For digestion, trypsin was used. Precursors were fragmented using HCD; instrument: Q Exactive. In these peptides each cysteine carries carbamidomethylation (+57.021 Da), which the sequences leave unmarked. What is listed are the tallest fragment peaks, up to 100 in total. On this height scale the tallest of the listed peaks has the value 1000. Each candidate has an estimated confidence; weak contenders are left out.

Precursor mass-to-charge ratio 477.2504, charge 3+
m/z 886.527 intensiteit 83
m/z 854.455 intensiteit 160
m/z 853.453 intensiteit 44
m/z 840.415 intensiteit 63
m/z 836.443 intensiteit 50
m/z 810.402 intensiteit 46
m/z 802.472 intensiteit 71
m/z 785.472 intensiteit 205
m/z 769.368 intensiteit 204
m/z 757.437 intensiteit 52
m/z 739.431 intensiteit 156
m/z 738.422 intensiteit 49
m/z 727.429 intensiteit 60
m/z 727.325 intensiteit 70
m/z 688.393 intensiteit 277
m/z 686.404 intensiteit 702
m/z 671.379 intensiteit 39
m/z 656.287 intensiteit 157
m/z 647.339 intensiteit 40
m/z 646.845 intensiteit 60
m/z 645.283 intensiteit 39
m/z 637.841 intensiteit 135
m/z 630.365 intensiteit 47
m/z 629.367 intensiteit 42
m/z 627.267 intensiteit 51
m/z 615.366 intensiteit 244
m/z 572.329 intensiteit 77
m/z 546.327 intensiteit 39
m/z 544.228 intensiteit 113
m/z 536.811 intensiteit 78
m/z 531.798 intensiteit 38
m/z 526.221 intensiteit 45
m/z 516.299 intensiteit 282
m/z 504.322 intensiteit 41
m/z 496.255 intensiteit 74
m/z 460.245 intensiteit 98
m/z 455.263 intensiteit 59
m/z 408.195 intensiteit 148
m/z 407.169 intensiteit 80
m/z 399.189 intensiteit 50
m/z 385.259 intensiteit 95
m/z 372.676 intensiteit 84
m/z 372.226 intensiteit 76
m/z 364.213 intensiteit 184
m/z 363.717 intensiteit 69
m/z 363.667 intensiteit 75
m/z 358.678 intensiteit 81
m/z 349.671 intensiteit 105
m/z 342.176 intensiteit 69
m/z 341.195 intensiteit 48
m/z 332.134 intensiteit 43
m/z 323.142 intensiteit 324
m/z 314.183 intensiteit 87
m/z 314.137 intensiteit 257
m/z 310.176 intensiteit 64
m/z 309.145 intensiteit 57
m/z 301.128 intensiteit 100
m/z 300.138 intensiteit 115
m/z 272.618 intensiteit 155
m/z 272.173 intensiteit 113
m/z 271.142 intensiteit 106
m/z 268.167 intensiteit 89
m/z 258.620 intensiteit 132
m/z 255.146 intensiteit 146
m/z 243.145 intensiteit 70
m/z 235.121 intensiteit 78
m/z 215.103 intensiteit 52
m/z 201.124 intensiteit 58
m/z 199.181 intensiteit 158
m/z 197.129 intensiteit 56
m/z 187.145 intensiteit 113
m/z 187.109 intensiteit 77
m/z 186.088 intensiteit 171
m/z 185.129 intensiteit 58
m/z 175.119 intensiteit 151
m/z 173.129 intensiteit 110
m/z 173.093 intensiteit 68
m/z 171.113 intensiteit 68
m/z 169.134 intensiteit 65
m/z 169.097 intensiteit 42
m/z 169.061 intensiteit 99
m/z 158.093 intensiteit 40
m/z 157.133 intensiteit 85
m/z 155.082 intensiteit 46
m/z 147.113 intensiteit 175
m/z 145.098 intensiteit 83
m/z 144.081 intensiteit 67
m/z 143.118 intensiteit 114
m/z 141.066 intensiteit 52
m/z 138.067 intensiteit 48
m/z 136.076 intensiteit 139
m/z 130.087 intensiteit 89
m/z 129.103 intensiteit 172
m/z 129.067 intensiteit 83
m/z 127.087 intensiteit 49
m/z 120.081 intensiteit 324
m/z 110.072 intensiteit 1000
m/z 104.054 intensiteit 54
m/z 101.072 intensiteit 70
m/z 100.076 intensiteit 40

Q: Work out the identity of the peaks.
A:
* 175.119 = y1
* 272.173 = y2
* 385.259 = y3
* 516.299 = y4
* 615.366 = y5
* 686.404 = y6
* 785.472 = y7
* 886.527 = y8
* 646.845 = y12²⁺
* 235.121 = b2
* 407.169 = b4
* 544.228 = b5
* 272.618 = b5²⁺
* 645.283 = b6
* 323.142 = b6²⁺
* 372.676 = b7²⁺
* 408.195 = b8²⁺
* 158.093 = y1-NH3
* 255.146 = y2-NH3
* 531.798 = y10-H2O²⁺
* 637.841 = y12-H2O²⁺
* 332.134 = b3-H2O
* 526.221 = b5-H2O
* 627.267 = b6-H2O
* 314.137 = b6-H2O²⁺
* 363.667 = b7-H2O²⁺
* 399.189 = b8-H2O²⁺
* 143.118 = int. VA-CO
* 171.113 = int. VA
* 173.129 = int. TV-CO
* 201.124 = int. TV
* 104.054 = immonium M
* 110.072 = immonium H

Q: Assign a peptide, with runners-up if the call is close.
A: HPDGHTVAVMLPR, very high

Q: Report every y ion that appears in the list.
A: y1, y2, y3, y4, y5, y6, y7, y8 and y12.

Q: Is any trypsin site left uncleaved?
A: There are none.

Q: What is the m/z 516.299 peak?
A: What appears at m/z 516.299 is y4, namely the last 4 residues (MLPR), charge 1+.